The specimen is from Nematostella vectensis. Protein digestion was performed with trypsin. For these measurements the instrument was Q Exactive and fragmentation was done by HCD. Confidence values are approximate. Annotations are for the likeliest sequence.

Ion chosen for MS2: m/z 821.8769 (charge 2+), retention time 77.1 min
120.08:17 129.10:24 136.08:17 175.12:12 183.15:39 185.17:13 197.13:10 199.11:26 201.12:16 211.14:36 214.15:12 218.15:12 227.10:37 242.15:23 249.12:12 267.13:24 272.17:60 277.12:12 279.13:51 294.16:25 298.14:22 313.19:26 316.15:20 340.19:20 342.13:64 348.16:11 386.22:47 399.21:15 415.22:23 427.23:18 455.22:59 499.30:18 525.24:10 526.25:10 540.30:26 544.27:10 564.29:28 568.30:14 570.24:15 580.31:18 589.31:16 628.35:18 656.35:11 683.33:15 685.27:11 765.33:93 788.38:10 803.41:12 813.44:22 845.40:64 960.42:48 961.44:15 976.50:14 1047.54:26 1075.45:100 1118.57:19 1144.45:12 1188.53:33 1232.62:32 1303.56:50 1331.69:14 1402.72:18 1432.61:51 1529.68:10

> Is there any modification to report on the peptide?
Yes, the peptide carries carbamidomethylation on C9.

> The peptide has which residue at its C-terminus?
R (arginine).

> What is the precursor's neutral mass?
1641.739 Da [(m/z − 1.00728) × 2].

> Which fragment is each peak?
* 175.12 = y1
* 272.17 = y2
* 386.22 = y3
* 499.30 = y4
* 628.35 = y5
* 788.38 = y6
* 845.40 = y7
* 960.42 = y8
* 1075.45 = y9
* 1188.53 = y10
* 1303.56 = y11
* 1432.61 = y12
* 765.33 = y13++
* 211.14 = b2
* 340.19 = b3
* 455.22 = b4
* 568.30 = b5
* 683.33 = b6
* 1144.45 = b10
* 183.15 = a2
* 540.30 = a5
* 199.11 = internal-PE-CO
* 227.10 = internal-PE
* 342.13 = internal-PED
* 570.24 = internal-PEDID
* 685.27 = internal-PEDIDD

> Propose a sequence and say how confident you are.
LPEDIDDGC(cam)EINPR (confidence 99%)

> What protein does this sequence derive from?
Tr-type G domain-containing protein (NEMVEDRAFT_v1g162182, A7RSB9), residues 585 to 598; it is shared, with other genes numbering 1.

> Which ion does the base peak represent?
The peak at m/z 1075.45 is assigned to y9, which represents the last 9 residues (DDGCEINPR), charge 1+.

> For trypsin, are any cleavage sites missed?
Missed sites: 0.

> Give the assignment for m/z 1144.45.
m/z 1144.45 is assigned as b10, that is, the first 10 residues (LPEDIDDGCE), charge 1+.